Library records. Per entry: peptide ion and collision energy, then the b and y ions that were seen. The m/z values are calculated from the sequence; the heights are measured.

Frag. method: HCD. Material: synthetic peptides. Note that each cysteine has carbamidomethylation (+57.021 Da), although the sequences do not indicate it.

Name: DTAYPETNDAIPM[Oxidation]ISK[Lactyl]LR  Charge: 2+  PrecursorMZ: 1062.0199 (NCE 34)
m/z: 175.119 Int.: 57 = y1; m/z: 217.082 Int.: 13 = b2; m/z: 288.119 Int.: 26 = b3; m/z: 288.203 Int.: 16 = y2
m/z: 488.319 Int.: 9 = y3; m/z: 932.523 Int.: 100 = y7; m/z: 1045.607 Int.: 20 = y8; m/z: 1672.857 Int.: 23 = y14

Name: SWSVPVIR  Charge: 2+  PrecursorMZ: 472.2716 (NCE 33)
m/z: 175.119 Int.: 21 = y1; m/z: 242.666 Int.: 8 = y4^2; m/z: 274.119 Int.: 26 = b2; m/z: 288.203 Int.: 4 = y2
m/z: 361.151 Int.: 4 = b3; m/z: 387.271 Int.: 2 = y3; m/z: 484.324 Int.: 61 = y4; m/z: 583.393 Int.: 12 = y5
m/z: 670.425 Int.: 100 = y6

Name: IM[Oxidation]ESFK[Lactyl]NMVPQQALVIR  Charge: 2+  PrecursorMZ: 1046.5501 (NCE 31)
m/z: 175.119 Int.: 15 = y1; m/z: 261.127 Int.: 14 = b2; m/z: 288.203 Int.: 3 = y2; m/z: 387.271 Int.: 13 = y3
m/z: 390.169 Int.: 7 = b3; m/z: 500.355 Int.: 7 = y4; m/z: 571.393 Int.: 7 = y5; m/z: 624.270 Int.: 3 = b5
m/z: 699.451 Int.: 3 = y6; m/z: 761.357 Int.: 3 = b12^2; m/z: 853.418 Int.: 2 = b14^2; m/z: 916.490 Int.: 8 = y15^2
m/z: 924.562 Int.: 100 = y8; m/z: 938.429 Int.: 2 = b7; m/z: 959.494 Int.: 3 = b16^2; m/z: 1023.631 Int.: 9 = y9
m/z: 1069.469 Int.: 11 = b8; m/z: 1154.671 Int.: 9 = y10; m/z: 1168.538 Int.: 3 = b9; m/z: 1265.590 Int.: 1 = b10
m/z: 1268.714 Int.: 14 = y11; m/z: 1468.830 Int.: 9 = y12; m/z: 1615.899 Int.: 8 = y13; m/z: 1804.897 Int.: 1 = b15
m/z: 1831.974 Int.: 3 = y15

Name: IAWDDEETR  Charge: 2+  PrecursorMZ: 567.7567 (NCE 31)
m/z: 175.119 Int.: 44 = y1; m/z: 185.128 Int.: 48 = b2; m/z: 276.167 Int.: 27 = y2; m/z: 371.208 Int.: 7 = b3
m/z: 405.209 Int.: 10 = y3; m/z: 475.696 Int.: 7 = y7^2; m/z: 486.235 Int.: 3 = b4; m/z: 534.252 Int.: 22 = y4
m/z: 601.262 Int.: 1 = b5; m/z: 649.279 Int.: 43 = y5; m/z: 764.306 Int.: 84 = y6; m/z: 950.385 Int.: 100 = y7
m/z: 1021.422 Int.: 52 = y8

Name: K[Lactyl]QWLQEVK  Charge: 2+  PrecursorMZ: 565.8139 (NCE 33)
m/z: 147.113 Int.: 51 = y1; m/z: 246.181 Int.: 31 = y2; m/z: 329.182 Int.: 61 = b2; m/z: 375.224 Int.: 14 = y3
m/z: 503.282 Int.: 25 = y4; m/z: 515.261 Int.: 26 = b3; m/z: 616.366 Int.: 35 = y5; m/z: 628.345 Int.: 14 = b4
m/z: 756.404 Int.: 3 = b5; m/z: 802.446 Int.: 100 = y6; m/z: 885.446 Int.: 4 = b6; m/z: 930.504 Int.: 17 = y7

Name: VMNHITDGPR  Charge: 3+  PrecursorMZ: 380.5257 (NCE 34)
m/z: 175.119 Int.: 30 = y1; m/z: 231.116 Int.: 1 = b2; m/z: 272.172 Int.: 4 = y2; m/z: 329.193 Int.: 100 = y3
m/z: 398.209 Int.: 13 = y7^2; m/z: 444.220 Int.: 8 = y4; m/z: 455.230 Int.: 4 = y8^2; m/z: 482.218 Int.: 2 = b4
m/z: 520.751 Int.: 2 = y9^2; m/z: 545.268 Int.: 57 = y5; m/z: 658.352 Int.: 43 = y6; m/z: 795.411 Int.: 9 = y7
m/z: 909.454 Int.: 3 = y8

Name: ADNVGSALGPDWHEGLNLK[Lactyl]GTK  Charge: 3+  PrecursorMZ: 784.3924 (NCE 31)
m/z: 147.113 Int.: 25 = y1; m/z: 187.071 Int.: 32 = b2; m/z: 248.160 Int.: 7 = y2; m/z: 301.114 Int.: 100 = b3
m/z: 305.182 Int.: 28 = y3; m/z: 400.183 Int.: 23 = b4; m/z: 457.204 Int.: 3 = b5; m/z: 505.298 Int.: 14 = y4
m/z: 584.820 Int.: 6 = y10^2; m/z: 615.273 Int.: 12 = b7; m/z: 618.382 Int.: 4 = y5; m/z: 660.802 Int.: 2 = b13^2
m/z: 677.859 Int.: 12 = y11^2; m/z: 728.357 Int.: 2 = b8; m/z: 732.425 Int.: 8 = y6; m/z: 783.899 Int.: 55 = y13^2
m/z: 812.410 Int.: 38 = y14^2; m/z: 845.509 Int.: 4 = y7; m/z: 868.952 Int.: 22 = y15^2; m/z: 902.531 Int.: 7 = y8
m/z: 904.471 Int.: 13 = y16^2; m/z: 947.987 Int.: 13 = y17^2; m/z: 976.497 Int.: 36 = y18^2; m/z: 1031.573 Int.: 24 = y9
m/z: 1168.632 Int.: 13 = y10; m/z: 1354.711 Int.: 5 = y11; m/z: 1469.738 Int.: 3 = y12; m/z: 1566.791 Int.: 1 = y13
m/z: 1623.812 Int.: 8 = y14; m/z: 1736.897 Int.: 3 = y15

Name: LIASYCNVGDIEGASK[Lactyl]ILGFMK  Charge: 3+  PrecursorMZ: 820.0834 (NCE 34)
m/z: 147.113 Int.: 51 = y1; m/z: 213.114 Int.: 36 = y3^2; m/z: 227.175 Int.: 54 = b2; m/z: 278.153 Int.: 48 = y2
m/z: 298.213 Int.: 15 = b3; m/z: 385.245 Int.: 8 = b4; m/z: 425.222 Int.: 27 = y3; m/z: 482.243 Int.: 100 = y4
m/z: 595.327 Int.: 69 = y5; m/z: 708.411 Int.: 64 = y6; m/z: 908.527 Int.: 25 = y7; m/z: 978.471 Int.: 26 = b9
m/z: 995.559 Int.: 45 = y8; m/z: 1123.618 Int.: 62 = y10; m/z: 1252.661 Int.: 30 = y11

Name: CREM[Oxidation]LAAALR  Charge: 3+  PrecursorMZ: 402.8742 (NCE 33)
m/z: 175.119 Int.: 100 = y1; m/z: 223.594 Int.: 3 = b3^2; m/z: 288.203 Int.: 16 = y2; m/z: 359.240 Int.: 18 = y3
m/z: 430.277 Int.: 67 = y4; m/z: 501.314 Int.: 42 = y5; m/z: 614.398 Int.: 8 = y6

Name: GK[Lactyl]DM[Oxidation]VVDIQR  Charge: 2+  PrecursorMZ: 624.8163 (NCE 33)
m/z: 175.119 Int.: 100 = y1; m/z: 258.145 Int.: 24 = b2; m/z: 303.178 Int.: 22 = y2; m/z: 416.262 Int.: 30 = y3
m/z: 531.289 Int.: 32 = y4; m/z: 630.357 Int.: 34 = y5; m/z: 729.425 Int.: 19 = y6; m/z: 991.488 Int.: 43 = y8

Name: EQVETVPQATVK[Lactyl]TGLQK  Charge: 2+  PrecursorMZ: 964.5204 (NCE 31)
m/z: 147.113 Int.: 41 = y1; m/z: 258.108 Int.: 38 = b2; m/z: 275.171 Int.: 5 = y2; m/z: 357.177 Int.: 29 = b3
m/z: 388.255 Int.: 3 = y3; m/z: 445.277 Int.: 21 = y4; m/z: 486.219 Int.: 11 = b4; m/z: 546.325 Int.: 8 = y5
m/z: 573.330 Int.: 3 = y10^2; m/z: 587.267 Int.: 11 = b5; m/z: 621.856 Int.: 12 = y11^2; m/z: 671.390 Int.: 2 = y12^2
m/z: 746.441 Int.: 13 = y6; m/z: 845.509 Int.: 7 = y7; m/z: 946.557 Int.: 37 = y8; m/z: 1242.705 Int.: 100 = y11
m/z: 1341.774 Int.: 13 = y12; m/z: 1442.821 Int.: 21 = y13

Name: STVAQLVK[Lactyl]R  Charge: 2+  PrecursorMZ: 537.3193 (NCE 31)
m/z: 175.119 Int.: 46 = y1; m/z: 189.087 Int.: 39 = b2; m/z: 288.155 Int.: 22 = b3; m/z: 359.193 Int.: 19 = b4
m/z: 375.235 Int.: 23 = y2; m/z: 393.745 Int.: 3 = y6^2; m/z: 474.303 Int.: 37 = y3; m/z: 487.251 Int.: 5 = b5
m/z: 587.388 Int.: 53 = y4; m/z: 600.335 Int.: 1 = b6; m/z: 715.446 Int.: 51 = y5; m/z: 786.483 Int.: 100 = y6
m/z: 885.552 Int.: 43 = y7; m/z: 899.520 Int.: 1 = b8; m/z: 986.599 Int.: 1 = y8

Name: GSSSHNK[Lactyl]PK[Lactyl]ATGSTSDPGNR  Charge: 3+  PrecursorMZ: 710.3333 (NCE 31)
m/z: 145.061 Int.: 7 = b2; m/z: 175.119 Int.: 100 = y1; m/z: 222.122 Int.: 9 = y4^2; m/z: 289.162 Int.: 17 = y2
m/z: 323.151 Int.: 1 = y6^2; m/z: 373.675 Int.: 4 = y7^2; m/z: 434.201 Int.: 1 = b8^2; m/z: 443.236 Int.: 82 = y4
m/z: 456.184 Int.: 1 = b5; m/z: 531.744 Int.: 3 = y11^2; m/z: 534.259 Int.: 10 = b9^2; m/z: 558.263 Int.: 1 = y5
m/z: 569.778 Int.: 15 = b10^2; m/z: 570.227 Int.: 5 = b6; m/z: 620.302 Int.: 3 = b11^2; m/z: 645.295 Int.: 11 = y6
m/z: 648.813 Int.: 17 = b12^2; m/z: 692.329 Int.: 85 = b13^2; m/z: 746.343 Int.: 7 = y7; m/z: 770.343 Int.: 33 = b7
m/z: 786.368 Int.: 2 = b15^2; m/z: 833.375 Int.: 2 = y8; m/z: 837.408 Int.: 3 = y15^2; m/z: 890.396 Int.: 21 = y9
m/z: 949.454 Int.: 6 = y17^2; m/z: 991.444 Int.: 9 = y10; m/z: 1062.481 Int.: 5 = y11; m/z: 1067.512 Int.: 5 = b9
m/z: 1138.549 Int.: 10 = b10; m/z: 1262.597 Int.: 2 = y12; m/z: 1359.650 Int.: 1 = y13

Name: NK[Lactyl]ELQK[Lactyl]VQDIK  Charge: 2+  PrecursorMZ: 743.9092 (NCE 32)
m/z: 147.113 Int.: 64 = y1; m/z: 260.197 Int.: 67 = y2; m/z: 315.166 Int.: 100 = b2; m/z: 375.224 Int.: 20 = y3
m/z: 444.209 Int.: 62 = b3; m/z: 465.766 Int.: 2 = y7^2; m/z: 492.772 Int.: 2 = b7^2; m/z: 503.282 Int.: 36 = y4
m/z: 522.308 Int.: 5 = y8^2; m/z: 602.351 Int.: 41 = y5; m/z: 685.352 Int.: 6 = b5; m/z: 686.888 Int.: 6 = y10^2
m/z: 802.467 Int.: 26 = y6; m/z: 885.468 Int.: 10 = b6; m/z: 930.525 Int.: 21 = y7; m/z: 984.536 Int.: 1 = b7
m/z: 1043.609 Int.: 97 = y8; m/z: 1112.595 Int.: 1 = b8; m/z: 1172.652 Int.: 51 = y9